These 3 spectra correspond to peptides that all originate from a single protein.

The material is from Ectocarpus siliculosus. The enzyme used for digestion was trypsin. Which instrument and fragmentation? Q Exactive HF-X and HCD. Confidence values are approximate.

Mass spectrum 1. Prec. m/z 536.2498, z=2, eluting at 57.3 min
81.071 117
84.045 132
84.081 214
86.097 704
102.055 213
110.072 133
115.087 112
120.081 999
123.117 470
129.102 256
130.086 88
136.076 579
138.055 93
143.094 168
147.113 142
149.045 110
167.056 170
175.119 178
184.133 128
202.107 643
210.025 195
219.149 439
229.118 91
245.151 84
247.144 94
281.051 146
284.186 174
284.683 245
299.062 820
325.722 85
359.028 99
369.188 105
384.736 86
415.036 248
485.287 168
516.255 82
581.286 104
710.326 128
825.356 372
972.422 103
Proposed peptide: VFDEFMQR
Reliability: 99%
Assigned peaks: [(84.045, "immonium E-H2O"), (102.055, "immonium E"), (120.081, "immonium F"), (175.119, "y1"), (219.149, "a2"), (247.144, "b2"), (581.286, "y4"), (710.326, "y5"), (825.356, "y6"), (972.422, "y7")]

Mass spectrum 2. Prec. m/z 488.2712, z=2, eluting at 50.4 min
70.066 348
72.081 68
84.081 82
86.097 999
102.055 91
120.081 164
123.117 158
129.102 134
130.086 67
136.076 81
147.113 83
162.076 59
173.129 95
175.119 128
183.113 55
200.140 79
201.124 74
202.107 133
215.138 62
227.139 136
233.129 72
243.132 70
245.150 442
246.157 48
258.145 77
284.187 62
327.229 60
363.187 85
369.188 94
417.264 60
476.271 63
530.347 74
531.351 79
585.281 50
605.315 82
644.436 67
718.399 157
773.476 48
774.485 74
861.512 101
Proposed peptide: SGILEITDK
Reliability: 99%
Assigned peaks: [(84.081, "immonium K-NH3"), (86.097, "immonium L/I"), (102.055, "immonium E"), (129.102, "y1-H2O"), (130.086, "y1-NH3"), (147.113, "y1"), (258.145, "b3"), (363.187, "y3"), (476.271, "y4"), (605.315, "y5"), (718.399, "y6")]

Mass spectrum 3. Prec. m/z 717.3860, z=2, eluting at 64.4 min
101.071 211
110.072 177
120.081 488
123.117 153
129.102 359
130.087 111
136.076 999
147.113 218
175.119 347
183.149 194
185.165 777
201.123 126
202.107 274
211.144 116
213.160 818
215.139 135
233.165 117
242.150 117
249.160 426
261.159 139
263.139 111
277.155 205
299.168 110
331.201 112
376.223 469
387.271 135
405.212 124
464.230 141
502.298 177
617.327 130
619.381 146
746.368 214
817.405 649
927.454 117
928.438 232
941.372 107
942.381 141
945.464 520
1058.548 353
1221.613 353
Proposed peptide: LVYLQAEDDVIR
Reliability: 99%
Assigned peaks: [(101.071, "immonium Q"), (136.076, "immonium Y"), (175.119, "y1"), (185.165, "a2"), (213.160, "b2"), (242.150, "int. LQ"), (249.160, "int. YL-CO"), (263.139, "int. VY"), (277.155, "int. YL"), (376.223, "b3"), (387.271, "y3"), (405.212, "int. YLQ"), (464.230, "y8-H2O++"), (502.298, "y4"), (617.327, "y5"), (746.368, "y6"), (817.405, "y7"), (927.454, "y8-H2O"), (928.438, "y8-NH3"), (945.464, "y8"), (1058.548, "y9"), (1221.613, "y10")]

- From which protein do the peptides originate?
  Myosin I, high molecular weight-Acanthamoeba sp (Esi_0290_0026, D7FVH2).